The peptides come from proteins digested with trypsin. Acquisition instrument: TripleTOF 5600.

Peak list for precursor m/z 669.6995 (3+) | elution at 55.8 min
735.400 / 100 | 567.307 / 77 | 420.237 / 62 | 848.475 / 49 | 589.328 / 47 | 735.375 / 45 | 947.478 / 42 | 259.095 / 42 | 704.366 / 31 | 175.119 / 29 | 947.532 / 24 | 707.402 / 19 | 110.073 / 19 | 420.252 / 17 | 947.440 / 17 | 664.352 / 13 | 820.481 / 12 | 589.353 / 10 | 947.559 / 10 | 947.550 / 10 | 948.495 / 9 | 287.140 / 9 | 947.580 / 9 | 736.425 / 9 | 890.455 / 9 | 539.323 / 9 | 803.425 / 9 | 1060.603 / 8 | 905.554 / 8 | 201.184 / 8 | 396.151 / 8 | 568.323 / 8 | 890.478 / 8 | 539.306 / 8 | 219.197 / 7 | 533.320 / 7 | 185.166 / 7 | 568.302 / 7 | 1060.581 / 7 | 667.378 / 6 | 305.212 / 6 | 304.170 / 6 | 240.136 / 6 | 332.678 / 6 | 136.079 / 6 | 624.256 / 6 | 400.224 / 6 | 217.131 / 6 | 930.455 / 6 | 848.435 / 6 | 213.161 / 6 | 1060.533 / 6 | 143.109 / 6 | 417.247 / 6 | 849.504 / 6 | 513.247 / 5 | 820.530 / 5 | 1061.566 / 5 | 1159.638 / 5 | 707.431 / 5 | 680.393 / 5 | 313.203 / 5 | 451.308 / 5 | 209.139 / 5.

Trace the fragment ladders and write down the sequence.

The neutral mass of the precursor (m/z 669.6995, 3+) is 2006.077 Da.

Reading from the C-terminal end, the y series starts at water plus a proton (19.018):
y1 175.119: +156.101 = R
y3 417.247: +242.128 = possibly E + L/I (order not shown)
y5 589.328: +172.081 = possibly A + T (order not shown)
y6 704.366: +115.038 = D
y7 803.425: +99.059 = V
y8 890.455: +87.030 = S
y9 947.478: +57.023 = G
y10 1060.581: +113.103 = L/I
y11 1159.638: +99.057 = V
What remains between the final y ion and the whole peptide (MH+)? 847.45 = a gap of unknown composition

Beginning at a proton (1.007), read the b ions from the N-terminus:
b1 420.237: +419.230 = D with the terminal +304.21
b2 567.307: +147.070 = F
b3 664.352: +97.045 = P
b4 735.400: +71.048 = A
b5 848.475: +113.075 = L/I
b6 947.550: +99.075 = V

Result: (itraq8)-DFPALVLGSVD[172.081 Da][242.128 Da]R, incomplete where a mass is shown. Read L as L or I.

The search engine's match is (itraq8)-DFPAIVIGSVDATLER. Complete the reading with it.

- AT: calculated 172.085, observed 172.081
- LE: calculated 242.127, observed 242.128
Whole peptide: calculated 2006.099 Da, measured 2006.077.

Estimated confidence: 99%
Identified fragments: 175.119 [y(1)] | 185.166 [int IV-CO] | 213.161 [int IV] | 287.140 [y(2)-NH3] | 305.212 [tag ion] | 400.224 [y(3)-NH3] | 417.247 [y(3)] | 420.237 [b(1)] | 539.306 [a(2)] | 567.307 [b(2)] | 589.328 [y(5)] | 664.352 [b(3)] | 704.366 [y(6)] | 707.402 [a(4)] | 735.400 [b(4)] | 803.425 [y(7)] | 820.481 [a(5)] | 848.475 [b(5)] | 890.455 [y(8)] | 930.455 [y(9)-NH3] | 947.478 [y(9)] | 947.550 [b(6)] | 1060.581 [y(10)] | 1159.638 [y(11)]